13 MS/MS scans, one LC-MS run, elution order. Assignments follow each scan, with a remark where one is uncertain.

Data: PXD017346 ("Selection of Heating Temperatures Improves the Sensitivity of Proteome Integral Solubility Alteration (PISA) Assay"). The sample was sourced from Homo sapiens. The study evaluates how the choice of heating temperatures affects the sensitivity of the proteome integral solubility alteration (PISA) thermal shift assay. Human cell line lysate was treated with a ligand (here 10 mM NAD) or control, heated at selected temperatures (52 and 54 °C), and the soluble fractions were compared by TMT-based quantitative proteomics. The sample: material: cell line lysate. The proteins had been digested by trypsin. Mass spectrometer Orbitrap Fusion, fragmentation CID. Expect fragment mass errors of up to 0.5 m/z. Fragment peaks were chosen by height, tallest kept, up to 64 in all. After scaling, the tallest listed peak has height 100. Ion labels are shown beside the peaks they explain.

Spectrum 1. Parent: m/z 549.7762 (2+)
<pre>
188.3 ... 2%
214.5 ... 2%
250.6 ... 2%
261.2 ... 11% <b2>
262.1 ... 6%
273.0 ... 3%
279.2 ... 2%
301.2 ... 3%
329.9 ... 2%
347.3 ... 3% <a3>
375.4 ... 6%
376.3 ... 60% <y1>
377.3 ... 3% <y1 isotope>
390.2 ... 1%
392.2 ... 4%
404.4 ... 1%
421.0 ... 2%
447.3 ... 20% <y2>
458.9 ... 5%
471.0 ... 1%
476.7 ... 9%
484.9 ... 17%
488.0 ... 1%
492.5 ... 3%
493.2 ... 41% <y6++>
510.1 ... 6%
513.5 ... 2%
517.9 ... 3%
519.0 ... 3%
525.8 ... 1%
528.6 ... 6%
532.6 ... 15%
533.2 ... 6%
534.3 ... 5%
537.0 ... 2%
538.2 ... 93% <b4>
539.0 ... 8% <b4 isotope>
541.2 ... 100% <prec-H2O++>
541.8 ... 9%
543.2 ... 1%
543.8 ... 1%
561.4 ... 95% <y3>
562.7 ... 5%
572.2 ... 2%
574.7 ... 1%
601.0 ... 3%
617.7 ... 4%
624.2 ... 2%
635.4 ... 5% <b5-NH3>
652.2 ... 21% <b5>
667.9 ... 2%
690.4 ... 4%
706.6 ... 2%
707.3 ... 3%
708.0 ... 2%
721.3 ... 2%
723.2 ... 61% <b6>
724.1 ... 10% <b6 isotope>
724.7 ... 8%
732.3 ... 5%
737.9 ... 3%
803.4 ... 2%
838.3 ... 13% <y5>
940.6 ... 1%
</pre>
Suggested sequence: [Acetyl]-AM[Oxidation]NYNAK[TMT6plex]
Confidence: 99%
Modified residues: acetylation on the N-terminus, oxidation on M2 and a TMT 6/10/11-plex tag on K7
Monoisotopic mass: 1097.5378 Da
Backbone bonds with an ion: 5 of 6
Species: Homo sapiens
Measured neutral mass: 1097.538 Da
Residues the ladder does not order: N3-Y4

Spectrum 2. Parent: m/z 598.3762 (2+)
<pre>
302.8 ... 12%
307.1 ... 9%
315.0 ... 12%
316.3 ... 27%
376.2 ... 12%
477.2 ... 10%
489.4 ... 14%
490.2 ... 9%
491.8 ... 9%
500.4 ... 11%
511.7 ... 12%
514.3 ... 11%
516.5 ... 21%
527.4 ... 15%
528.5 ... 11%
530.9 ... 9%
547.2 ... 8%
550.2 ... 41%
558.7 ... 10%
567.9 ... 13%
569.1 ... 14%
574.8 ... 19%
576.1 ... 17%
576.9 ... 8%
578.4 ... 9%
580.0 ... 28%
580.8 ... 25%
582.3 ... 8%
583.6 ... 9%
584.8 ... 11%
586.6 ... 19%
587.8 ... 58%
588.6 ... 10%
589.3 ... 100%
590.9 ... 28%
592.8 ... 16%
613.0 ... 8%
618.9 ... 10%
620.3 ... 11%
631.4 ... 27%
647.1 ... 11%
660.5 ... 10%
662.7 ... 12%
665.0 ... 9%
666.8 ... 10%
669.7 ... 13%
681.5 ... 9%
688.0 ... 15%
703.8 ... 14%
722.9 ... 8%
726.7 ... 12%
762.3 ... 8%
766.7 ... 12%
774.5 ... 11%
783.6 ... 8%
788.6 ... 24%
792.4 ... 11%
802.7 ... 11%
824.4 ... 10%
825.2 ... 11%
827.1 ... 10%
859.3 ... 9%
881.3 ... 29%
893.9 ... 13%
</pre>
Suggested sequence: unknown
Measured neutral mass: 1194.738 Da

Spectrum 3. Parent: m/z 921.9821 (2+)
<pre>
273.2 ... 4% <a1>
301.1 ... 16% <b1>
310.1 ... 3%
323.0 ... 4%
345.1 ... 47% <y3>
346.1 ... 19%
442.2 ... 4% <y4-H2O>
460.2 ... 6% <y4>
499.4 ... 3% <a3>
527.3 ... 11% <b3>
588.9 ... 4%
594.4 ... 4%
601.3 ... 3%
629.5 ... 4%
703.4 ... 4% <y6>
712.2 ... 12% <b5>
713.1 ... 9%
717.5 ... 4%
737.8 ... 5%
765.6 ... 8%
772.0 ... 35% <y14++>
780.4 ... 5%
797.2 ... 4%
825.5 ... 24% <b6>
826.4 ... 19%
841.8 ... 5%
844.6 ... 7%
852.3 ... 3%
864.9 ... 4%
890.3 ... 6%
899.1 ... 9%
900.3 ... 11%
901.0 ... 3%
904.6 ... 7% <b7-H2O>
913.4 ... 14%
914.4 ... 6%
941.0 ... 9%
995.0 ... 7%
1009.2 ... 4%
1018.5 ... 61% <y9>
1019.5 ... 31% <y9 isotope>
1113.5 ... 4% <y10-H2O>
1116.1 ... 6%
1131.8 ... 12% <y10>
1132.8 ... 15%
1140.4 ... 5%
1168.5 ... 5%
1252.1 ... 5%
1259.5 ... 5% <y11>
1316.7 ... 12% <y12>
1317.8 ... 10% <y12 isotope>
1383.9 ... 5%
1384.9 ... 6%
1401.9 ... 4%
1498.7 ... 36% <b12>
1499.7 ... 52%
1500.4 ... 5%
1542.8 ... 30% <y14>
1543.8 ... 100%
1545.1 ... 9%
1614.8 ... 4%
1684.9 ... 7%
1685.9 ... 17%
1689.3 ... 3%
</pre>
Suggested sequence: [TMT6plex]-APEGQLPAFNEDGLR
Confidence: 99%
Modified residues: a TMT 6/10/11-plex tag on the N-terminus
Monoisotopic mass: 1841.9475 Da
Backbone bonds with an ion: 8 of 14
Species: Homo sapiens
Measured neutral mass: 1841.950 Da
Residues the ladder does not order: P2-E3, P7-F9, N10-E11, G13-R15

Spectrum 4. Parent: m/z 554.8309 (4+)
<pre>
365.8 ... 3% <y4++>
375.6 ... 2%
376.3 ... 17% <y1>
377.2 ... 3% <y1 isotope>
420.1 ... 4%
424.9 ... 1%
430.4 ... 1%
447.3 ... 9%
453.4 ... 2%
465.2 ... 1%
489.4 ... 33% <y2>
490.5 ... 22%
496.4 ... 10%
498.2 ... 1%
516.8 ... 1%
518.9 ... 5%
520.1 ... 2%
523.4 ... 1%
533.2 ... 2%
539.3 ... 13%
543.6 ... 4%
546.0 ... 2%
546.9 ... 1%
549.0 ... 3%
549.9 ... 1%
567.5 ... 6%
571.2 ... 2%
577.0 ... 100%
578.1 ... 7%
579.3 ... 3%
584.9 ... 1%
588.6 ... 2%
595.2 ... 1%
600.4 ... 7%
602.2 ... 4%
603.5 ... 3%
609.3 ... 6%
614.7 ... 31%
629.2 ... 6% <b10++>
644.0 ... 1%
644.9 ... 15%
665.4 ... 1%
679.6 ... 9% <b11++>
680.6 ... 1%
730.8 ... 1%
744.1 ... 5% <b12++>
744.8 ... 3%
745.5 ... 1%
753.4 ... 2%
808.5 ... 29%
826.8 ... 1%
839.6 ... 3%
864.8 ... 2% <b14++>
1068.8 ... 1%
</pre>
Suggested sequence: [TMT6plex]-RLQGLSASDVTEQIIK[TMT6plex]
Confidence: 90%
Modified residues: a TMT 6/10/11-plex tag on the N-terminus and a TMT 6/10/11-plex tag on K16
Monoisotopic mass: 2215.2942 Da
Backbone bonds with an ion: 5 of 15
Species: Homo sapiens
Measured neutral mass: 2215.294 Da
Residues the ladder does not order: R1-V10, Q13-I14

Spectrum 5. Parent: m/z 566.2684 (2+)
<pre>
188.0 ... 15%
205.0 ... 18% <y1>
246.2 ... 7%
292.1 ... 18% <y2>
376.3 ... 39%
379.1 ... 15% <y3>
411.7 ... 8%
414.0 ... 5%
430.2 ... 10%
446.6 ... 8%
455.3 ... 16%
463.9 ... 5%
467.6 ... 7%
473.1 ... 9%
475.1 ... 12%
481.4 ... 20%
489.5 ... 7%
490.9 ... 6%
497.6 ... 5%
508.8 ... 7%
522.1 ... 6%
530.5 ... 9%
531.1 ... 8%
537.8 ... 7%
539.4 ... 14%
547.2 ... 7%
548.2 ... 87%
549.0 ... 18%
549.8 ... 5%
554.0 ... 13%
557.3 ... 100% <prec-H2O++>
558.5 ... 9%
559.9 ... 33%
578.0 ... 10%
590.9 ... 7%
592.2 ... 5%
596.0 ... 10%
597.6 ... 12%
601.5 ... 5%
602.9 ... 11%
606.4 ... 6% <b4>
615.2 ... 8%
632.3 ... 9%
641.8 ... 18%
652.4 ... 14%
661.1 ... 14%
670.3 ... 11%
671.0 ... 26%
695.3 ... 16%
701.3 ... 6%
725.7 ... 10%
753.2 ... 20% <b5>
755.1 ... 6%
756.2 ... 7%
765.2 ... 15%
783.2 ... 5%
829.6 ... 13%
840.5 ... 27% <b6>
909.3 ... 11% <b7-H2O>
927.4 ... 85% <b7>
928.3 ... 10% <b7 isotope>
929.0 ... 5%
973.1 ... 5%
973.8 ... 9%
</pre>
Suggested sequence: [TMT6plex]-GFGDFSSW
Confidence: 65%
Runners-up: something unlisted (prob. 35%)
Measured neutral mass: 1130.522 Da

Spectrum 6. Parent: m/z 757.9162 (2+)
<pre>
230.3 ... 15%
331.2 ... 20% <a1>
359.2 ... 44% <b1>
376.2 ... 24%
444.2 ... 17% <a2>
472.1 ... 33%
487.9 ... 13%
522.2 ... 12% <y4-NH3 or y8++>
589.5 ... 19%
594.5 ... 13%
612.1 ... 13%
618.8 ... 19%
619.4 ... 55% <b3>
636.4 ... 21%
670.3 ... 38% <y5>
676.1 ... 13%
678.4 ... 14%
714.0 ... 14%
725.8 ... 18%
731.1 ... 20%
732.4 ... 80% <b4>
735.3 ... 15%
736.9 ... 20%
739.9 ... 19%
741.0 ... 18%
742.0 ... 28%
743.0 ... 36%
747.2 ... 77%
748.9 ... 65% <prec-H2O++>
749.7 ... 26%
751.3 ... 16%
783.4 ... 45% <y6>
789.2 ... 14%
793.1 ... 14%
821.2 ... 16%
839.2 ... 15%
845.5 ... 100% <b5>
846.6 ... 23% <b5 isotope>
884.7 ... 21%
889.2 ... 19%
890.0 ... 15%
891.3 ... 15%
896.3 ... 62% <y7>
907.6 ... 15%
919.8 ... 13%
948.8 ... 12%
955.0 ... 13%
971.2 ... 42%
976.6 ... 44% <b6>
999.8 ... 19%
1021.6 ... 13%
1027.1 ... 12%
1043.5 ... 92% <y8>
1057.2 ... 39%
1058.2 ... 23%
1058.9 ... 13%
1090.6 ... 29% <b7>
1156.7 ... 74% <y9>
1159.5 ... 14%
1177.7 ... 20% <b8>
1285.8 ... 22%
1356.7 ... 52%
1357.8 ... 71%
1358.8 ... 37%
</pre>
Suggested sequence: [TMT6plex]-ELFLIMNSYR
Confidence: 99%
Modified residues: a TMT 6/10/11-plex tag on the N-terminus
Monoisotopic mass: 1513.8166 Da
Backbone bonds with an ion: 8 of 9
Species: Homo sapiens
Measured neutral mass: 1513.818 Da
Residues the ladder does not order: Y9-R10

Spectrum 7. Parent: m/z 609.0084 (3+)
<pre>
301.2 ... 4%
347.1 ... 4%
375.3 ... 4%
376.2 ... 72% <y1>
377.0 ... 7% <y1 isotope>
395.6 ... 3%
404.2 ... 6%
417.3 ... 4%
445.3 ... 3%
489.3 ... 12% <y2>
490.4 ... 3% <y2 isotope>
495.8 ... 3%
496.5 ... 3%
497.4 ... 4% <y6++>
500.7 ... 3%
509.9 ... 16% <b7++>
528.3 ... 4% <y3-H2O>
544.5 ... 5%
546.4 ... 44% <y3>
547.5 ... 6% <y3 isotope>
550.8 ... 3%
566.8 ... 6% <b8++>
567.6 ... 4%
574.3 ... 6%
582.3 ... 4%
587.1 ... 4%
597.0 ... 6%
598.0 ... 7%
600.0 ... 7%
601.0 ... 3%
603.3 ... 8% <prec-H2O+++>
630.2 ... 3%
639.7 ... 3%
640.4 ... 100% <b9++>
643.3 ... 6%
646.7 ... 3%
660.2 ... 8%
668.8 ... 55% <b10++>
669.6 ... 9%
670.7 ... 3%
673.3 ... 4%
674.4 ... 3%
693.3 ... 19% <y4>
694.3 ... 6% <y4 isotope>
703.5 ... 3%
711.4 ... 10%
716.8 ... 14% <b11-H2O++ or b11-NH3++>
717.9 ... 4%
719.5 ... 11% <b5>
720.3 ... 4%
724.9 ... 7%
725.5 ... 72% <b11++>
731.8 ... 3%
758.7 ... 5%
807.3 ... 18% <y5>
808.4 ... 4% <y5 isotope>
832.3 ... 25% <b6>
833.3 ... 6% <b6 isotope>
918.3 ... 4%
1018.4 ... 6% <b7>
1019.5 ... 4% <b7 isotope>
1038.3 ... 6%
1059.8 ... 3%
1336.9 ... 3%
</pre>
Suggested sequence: [TMT6plex]-GGDIM[Oxidation]LWNFGIK[TMT6plex]
Confidence: 99%
Modified residues: a TMT 6/10/11-plex tag on the N-terminus, oxidation on M5 and a TMT 6/10/11-plex tag on K12
Monoisotopic mass: 1824.0010 Da
Backbone bonds with an ion: 7 of 11
Species: Homo sapiens
Measured neutral mass: 1824.003 Da
Residues the ladder does not order: G1-M5

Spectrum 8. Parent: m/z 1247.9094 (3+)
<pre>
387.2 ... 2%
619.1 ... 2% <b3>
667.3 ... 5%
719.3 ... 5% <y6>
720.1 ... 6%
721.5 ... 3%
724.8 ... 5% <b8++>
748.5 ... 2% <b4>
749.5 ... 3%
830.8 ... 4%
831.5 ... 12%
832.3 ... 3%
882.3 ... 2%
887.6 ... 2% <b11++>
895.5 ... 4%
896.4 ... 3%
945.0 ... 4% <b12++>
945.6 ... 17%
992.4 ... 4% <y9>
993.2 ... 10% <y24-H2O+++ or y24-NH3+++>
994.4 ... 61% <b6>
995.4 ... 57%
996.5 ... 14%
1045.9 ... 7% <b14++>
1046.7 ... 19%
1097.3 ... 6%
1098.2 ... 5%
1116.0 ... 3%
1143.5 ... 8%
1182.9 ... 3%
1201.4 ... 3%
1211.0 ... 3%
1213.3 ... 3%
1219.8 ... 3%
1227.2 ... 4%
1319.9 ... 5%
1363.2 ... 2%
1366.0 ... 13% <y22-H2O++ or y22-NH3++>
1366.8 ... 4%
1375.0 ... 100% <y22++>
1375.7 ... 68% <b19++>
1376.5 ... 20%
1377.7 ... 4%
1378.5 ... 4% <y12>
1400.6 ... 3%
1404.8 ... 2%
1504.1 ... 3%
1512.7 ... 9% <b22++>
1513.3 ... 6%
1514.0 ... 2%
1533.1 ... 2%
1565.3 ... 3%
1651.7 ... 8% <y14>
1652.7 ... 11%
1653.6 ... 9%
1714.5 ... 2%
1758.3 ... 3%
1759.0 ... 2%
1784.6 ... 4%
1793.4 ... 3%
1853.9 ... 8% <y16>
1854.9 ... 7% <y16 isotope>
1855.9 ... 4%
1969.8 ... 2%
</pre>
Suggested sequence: [TMT6plex]-EEMEMDPK[TMT6plex]PDLDSDSWC[Carbamidomethyl]LLGTDSC[Carbamidomethyl]RPSL
Confidence: 90%
Modified residues: a TMT 6/10/11-plex tag on the N-terminus, a TMT 6/10/11-plex tag on K8, carbamidomethylation on C17 and carbamidomethylation on C24
Monoisotopic mass: 3740.7084 Da
Backbone bonds with an ion: 10 of 27
Species: Homo sapiens
Measured neutral mass: 3740.706 Da
Residues the ladder does not order: E1-M3, M5-D6, P7-K8, P9-L11, S13-D14, S15-W16, C17-L19, G20-D22, S23-L28

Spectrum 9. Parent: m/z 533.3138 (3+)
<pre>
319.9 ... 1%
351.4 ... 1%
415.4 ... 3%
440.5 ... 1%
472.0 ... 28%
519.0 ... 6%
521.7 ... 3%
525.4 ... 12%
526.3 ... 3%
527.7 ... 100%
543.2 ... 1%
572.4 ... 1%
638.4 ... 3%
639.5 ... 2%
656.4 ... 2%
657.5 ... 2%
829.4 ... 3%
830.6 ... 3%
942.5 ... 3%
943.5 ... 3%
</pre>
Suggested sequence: no confident match
Measured neutral mass: 1596.920 Da

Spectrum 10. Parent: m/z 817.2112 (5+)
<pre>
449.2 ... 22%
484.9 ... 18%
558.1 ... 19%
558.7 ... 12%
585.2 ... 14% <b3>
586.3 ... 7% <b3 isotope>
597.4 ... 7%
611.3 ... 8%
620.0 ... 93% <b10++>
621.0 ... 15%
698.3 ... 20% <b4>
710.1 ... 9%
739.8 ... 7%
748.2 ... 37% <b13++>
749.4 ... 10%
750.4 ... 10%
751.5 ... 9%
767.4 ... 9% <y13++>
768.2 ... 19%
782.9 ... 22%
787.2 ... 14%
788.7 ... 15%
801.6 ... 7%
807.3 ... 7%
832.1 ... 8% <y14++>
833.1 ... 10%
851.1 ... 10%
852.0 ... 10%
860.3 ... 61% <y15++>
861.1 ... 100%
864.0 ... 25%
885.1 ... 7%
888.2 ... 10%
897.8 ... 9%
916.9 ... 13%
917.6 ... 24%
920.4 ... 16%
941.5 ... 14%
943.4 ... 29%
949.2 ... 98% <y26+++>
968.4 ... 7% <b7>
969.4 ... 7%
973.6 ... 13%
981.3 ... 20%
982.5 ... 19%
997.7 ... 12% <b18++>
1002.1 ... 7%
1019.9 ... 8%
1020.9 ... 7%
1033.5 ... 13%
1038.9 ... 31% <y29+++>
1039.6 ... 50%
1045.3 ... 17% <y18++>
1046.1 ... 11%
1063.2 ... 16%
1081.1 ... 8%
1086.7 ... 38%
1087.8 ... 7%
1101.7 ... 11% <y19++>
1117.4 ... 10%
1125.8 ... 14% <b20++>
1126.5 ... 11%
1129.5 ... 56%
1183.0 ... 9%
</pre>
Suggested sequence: [TMT6plex]-QNLLQAAGNVGQASGELLQQIGESDTDPHFQIC[Carbamidomethyl]ASR
Confidence: 90%
Modified residues: a TMT 6/10/11-plex tag on the N-terminus and carbamidomethylation on C33
Monoisotopic mass: 4081.0126 Da
Backbone bonds with an ion: 11 of 35
Species: Homo sapiens
Measured neutral mass: 4081.020 Da
Residues the ladder does not order: Q1-L3, Q5-A7, G8-V10, G11-A13, S14-L17, S24-R36

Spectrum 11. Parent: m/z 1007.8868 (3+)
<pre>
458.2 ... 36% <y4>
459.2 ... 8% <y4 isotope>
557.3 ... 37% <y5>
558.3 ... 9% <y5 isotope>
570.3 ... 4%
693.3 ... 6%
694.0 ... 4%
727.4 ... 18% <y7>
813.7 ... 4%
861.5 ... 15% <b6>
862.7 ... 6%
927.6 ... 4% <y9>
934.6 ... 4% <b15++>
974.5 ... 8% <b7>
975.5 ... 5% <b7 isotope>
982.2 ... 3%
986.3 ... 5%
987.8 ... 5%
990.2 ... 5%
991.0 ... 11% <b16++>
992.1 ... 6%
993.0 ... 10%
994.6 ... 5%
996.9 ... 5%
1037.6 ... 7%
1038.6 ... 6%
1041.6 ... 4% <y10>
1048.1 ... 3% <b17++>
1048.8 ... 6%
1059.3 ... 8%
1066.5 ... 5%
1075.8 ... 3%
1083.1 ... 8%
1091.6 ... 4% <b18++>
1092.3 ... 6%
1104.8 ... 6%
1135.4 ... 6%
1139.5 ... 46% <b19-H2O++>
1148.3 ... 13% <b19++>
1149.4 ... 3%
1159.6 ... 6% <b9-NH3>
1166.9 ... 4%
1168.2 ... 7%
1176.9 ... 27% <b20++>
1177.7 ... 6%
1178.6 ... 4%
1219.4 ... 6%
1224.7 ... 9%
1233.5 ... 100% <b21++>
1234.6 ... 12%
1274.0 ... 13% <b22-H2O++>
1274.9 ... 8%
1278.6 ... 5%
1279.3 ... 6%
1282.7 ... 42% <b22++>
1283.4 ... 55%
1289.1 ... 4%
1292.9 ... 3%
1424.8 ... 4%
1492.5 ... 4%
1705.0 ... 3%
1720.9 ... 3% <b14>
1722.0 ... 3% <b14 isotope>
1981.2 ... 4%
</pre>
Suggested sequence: [TMT6plex]-FGLNTVLTTDNSDLFINSIGIVPSVR
Confidence: 90%
Modified residues: a TMT 6/10/11-plex tag on the N-terminus
Monoisotopic mass: 3020.6385 Da
Backbone bonds with an ion: 11 of 25
Species: Homo sapiens
Measured neutral mass: 3020.639 Da
Residues the ladder does not order: F1-V6, T8-L14, P23-R26

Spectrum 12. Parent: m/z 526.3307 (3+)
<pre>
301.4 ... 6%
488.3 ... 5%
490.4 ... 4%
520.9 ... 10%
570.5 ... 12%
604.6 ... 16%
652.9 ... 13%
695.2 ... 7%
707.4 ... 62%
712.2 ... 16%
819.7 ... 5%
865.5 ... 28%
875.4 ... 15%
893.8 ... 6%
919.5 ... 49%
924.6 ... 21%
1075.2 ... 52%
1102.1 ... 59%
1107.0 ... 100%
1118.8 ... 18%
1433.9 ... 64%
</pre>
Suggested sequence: none found
Measured neutral mass: 1575.970 Da

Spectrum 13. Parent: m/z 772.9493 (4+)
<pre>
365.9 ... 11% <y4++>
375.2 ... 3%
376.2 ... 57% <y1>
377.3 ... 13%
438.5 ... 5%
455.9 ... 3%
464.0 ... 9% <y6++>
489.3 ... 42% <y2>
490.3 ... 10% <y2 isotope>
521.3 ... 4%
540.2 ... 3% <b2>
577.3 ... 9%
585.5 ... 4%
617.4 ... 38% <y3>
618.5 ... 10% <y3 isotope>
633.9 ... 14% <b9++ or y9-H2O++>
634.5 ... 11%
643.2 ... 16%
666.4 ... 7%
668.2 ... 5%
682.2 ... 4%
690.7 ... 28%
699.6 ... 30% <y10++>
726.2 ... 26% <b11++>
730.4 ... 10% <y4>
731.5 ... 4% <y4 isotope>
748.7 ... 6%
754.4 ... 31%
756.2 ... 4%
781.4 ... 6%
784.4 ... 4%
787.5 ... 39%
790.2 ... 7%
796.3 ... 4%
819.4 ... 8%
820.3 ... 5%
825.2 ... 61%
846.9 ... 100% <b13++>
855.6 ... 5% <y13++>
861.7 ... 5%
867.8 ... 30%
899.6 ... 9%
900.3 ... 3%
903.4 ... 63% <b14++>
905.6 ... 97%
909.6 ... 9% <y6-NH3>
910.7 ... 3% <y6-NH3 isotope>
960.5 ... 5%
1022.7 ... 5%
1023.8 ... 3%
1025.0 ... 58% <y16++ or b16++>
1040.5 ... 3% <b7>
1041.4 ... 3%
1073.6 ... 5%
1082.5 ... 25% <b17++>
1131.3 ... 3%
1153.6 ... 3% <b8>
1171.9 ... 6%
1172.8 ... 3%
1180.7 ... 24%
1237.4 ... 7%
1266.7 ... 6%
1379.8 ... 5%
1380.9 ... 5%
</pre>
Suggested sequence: [TMT6plex]-FYTENGVLLLAQLLNEDPVLQLK[TMT6plex]
Confidence: 99%
Modified residues: a TMT 6/10/11-plex tag on the N-terminus and a TMT 6/10/11-plex tag on K23
Monoisotopic mass: 3087.7626 Da
Backbone bonds with an ion: 12 of 22
Species: Homo sapiens
Measured neutral mass: 3087.768 Da
Residues the ladder does not order: F1-Y2, T3-V7, Q12-L13, N15-D17, P18-V19